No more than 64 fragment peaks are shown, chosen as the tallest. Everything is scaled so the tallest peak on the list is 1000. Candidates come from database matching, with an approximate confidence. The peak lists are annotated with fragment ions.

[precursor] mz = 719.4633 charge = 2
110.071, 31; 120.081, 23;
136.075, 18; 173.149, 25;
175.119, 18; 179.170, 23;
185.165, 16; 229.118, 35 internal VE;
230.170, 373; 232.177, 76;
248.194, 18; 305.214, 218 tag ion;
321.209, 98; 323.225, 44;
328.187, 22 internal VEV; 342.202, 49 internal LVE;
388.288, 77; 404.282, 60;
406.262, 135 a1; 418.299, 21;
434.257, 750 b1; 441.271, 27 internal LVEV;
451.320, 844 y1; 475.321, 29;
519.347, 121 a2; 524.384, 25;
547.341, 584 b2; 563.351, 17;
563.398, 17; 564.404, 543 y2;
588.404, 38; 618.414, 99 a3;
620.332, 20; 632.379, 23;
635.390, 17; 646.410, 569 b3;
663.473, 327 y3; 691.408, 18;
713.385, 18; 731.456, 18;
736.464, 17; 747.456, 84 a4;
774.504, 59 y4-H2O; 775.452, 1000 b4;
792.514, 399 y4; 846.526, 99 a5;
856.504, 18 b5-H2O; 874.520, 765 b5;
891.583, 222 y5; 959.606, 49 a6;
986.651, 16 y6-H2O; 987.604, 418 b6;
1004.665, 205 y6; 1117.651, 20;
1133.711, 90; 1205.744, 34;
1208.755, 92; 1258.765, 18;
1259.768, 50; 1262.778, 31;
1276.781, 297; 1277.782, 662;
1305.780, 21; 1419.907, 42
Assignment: [+304.2071]-ELVEVIK[+304.2071]
How sure: 60%
Could also be: [+304.2071]-ELVEVLK[+304.2071] [35%]
The sequence fits with Ile and with Leu.

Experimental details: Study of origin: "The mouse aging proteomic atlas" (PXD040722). Sample from Mus musculus. Recorded for this sample: strain: C57BL/6J; genotype: wild type; mixed in run: ages 6, 15, 24 and 30 months. Digest: trypsin. Analysis was carried out on Orbitrap Fusion Lumos.